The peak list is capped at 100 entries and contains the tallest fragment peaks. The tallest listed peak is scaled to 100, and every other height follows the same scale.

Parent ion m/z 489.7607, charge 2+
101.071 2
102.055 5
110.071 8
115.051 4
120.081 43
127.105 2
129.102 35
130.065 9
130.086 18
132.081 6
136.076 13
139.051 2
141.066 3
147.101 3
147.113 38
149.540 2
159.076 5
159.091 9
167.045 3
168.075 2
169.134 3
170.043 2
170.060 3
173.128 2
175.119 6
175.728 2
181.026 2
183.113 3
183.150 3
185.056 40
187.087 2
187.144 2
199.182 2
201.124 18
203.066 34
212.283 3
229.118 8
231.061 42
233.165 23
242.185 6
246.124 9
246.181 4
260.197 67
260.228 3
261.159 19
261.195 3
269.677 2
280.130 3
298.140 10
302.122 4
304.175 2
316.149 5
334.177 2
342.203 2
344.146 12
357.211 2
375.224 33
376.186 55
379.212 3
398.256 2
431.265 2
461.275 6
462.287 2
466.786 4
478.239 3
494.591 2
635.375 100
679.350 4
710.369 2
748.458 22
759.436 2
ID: DDIFLDLK (confident, 98%)
Monoisotopic mass: 977.5070 Da; Explained intensity: 72%; Bond coverage: 5 of 7; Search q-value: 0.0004; From protein: Mpv17-like protein (Mpv17l, Q99MS3); Position in protein: 112-119; Organism: Mus musculus; Observed mass: 977.507 Da
Ions assigned: 147.113 y1+ +K, 260.197 y2+ +L, 375.224 y3+ +D, 635.375 y5+ +FL, 748.458 y6+ +I, 231.061 b2+ +DD, 344.146 b3+ +I, 129.102 y1-H2O+, 130.086 y1-NH3+, 242.185 y2-H2O+, 357.211 y3-H2O+, 203.066 a2+, 316.149 a3+, 201.124 int(DI-CO), 229.118 int(DI), 233.165 int(IF-CO), 261.159 int(IF), 342.203 int(LDL), 376.186 int(DIF), 120.081 F immonium

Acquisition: This sample is of Mus musculus origin. Sample conditions: genotype: wild type; material: kidney; extract: integral membrane fraction (carbonate-extracted); time: adult. Enzyme used for proteolysis: trypsin.